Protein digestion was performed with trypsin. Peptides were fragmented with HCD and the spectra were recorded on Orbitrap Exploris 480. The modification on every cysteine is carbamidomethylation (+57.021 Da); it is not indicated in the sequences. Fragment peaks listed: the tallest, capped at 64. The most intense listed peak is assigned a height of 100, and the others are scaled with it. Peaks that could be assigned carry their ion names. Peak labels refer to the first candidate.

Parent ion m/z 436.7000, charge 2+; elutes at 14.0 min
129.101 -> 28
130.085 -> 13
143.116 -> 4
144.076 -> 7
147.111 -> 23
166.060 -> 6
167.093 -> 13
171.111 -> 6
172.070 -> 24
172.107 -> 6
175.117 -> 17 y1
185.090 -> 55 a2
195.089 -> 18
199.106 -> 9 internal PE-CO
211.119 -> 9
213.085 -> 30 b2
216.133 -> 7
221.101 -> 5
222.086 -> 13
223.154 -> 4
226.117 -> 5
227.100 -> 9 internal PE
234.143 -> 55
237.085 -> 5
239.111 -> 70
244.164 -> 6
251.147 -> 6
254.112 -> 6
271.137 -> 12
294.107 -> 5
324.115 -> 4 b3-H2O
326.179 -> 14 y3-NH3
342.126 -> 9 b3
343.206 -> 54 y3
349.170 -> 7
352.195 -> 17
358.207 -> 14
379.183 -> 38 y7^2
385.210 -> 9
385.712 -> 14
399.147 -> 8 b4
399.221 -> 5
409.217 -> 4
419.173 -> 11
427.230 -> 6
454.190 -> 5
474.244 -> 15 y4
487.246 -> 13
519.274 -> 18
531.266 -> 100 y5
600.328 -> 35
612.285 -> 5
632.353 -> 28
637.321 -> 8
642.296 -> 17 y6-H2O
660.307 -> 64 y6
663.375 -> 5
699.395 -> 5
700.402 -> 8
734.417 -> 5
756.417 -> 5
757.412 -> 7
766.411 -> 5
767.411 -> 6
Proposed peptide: DPEGMPAR
Confidence: confident, 99%
Close rivals: -
Molecular formula: C35H57N11O13S
Theoretical neutral mass: 871.3858 Da
Precursor error: -0.4 ppm
Explained intensity: 42%
Cleavages seen: 6 of 7
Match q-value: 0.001
Measured neutral mass: 871.385 Da